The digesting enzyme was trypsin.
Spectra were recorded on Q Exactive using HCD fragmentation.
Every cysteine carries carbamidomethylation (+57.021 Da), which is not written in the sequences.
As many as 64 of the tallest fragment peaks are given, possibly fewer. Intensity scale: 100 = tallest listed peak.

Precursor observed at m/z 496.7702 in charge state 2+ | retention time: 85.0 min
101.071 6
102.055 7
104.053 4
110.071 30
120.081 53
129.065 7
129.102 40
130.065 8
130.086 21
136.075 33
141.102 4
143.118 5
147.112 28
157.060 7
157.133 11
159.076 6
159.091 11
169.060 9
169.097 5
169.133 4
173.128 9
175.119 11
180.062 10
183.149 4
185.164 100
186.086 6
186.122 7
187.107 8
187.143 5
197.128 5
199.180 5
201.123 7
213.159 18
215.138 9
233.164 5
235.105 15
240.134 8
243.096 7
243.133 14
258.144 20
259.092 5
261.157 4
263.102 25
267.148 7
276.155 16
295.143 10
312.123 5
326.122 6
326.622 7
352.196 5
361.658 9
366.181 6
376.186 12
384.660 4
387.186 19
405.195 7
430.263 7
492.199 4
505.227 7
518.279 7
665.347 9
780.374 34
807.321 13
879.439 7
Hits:
1. IVDFIEEK, 0.50
2. LVDFLEEK, 0.50
These differ only by I and L, which have the same mass.
Peak annotations for the first candidate: [(185.164, "a2"), (120.081, "Imm-F"), (129.102, "y1-18"), (780.374, "y6"), (147.112, "y1"), (263.102, "int. DF"), (130.086, "y1-17"), (258.144, "y2-18"), (387.186, "y3-18"), (213.159, "b2"), (276.155, "y2"), (235.105, "int. DF-28"), (243.133, "int. IE"), (376.186, "int. DFI"), (665.347, "y5"), (215.138, "int. IE-28"), (879.439, "y7"), (505.227, "int. DFIE"), (518.279, "y4"), (405.195, "y3"), (102.055, "Imm-E"), (259.092, "int. EE"), (233.164, "int. FI-28"), (261.157, "int. FI")]